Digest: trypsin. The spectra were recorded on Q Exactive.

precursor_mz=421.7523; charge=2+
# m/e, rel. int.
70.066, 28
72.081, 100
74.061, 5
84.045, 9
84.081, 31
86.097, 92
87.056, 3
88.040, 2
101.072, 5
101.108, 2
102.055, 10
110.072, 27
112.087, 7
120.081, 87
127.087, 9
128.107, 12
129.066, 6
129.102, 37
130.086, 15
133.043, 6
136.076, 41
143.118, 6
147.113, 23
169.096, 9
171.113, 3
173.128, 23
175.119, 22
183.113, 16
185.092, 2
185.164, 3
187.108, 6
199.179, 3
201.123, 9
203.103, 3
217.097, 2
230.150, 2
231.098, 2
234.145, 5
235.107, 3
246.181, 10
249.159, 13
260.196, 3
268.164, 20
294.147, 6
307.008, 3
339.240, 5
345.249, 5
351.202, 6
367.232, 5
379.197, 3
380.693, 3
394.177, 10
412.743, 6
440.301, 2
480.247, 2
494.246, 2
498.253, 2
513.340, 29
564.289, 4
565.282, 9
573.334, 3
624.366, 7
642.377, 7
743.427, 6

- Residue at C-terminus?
  K, lysine.

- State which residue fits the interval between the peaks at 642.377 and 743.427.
  That is a gap of 101.050, so it matches threonine (T) (residue mass 101.048).

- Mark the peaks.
  y1 +K = 147.113, y2 +V = 246.181, y3 +V = 345.249, y5 +PA = 513.340, y6 +E = 642.377, y7 +T = 743.427, b2 +VT = 201.123, b5 +EPA = 498.253, y1-H2O = 129.102, y1-NH3 = 130.086, y6-H2O = 624.366, b2-H2O = 183.113, b5-H2O = 480.247, a2 = 173.128, prec-H2O++ = 412.743, internal PAV = 268.164, internal PAVV = 367.232, imm(P) = 70.066, imm(V) = 72.081, imm(T) = 74.061, imm(E-H2O) = 84.045, imm(K-NH3) = 84.081, imm(K) = 101.108, imm(E) = 102.055

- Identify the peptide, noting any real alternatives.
  1) VTEPAVVK - 0.99